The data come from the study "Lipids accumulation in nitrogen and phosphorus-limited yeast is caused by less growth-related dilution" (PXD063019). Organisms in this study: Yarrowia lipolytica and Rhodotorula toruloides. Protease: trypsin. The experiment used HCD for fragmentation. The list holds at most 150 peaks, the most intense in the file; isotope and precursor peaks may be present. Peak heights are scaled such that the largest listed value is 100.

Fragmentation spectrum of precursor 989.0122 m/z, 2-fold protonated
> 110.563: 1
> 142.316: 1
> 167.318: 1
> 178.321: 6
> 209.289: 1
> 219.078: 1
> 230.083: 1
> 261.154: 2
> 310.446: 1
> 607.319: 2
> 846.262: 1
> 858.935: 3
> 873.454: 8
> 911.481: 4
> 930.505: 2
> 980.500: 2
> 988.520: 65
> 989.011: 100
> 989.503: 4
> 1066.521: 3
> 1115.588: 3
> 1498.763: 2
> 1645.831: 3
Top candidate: IRETGPASVGFGPTGAFANK (90%)
Modified residues: none
Elemental formula: C88H137N25O27
Calculated mass: 1976.0116 Da
Mass error: -0.9 ppm
Matched intensity: 56%
Bond coverage: 6 of 19
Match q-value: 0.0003
Neutral mass: 1976.010 Da
Assigned peaks: y2 261.154 | y6 607.319 | b18(2+) 858.935 | b9 911.481 | p-17(2+) 980.500 | p(2+) 989.011 | y11 1066.521 | b11 1115.588 | b16 1498.763 | b17 1645.831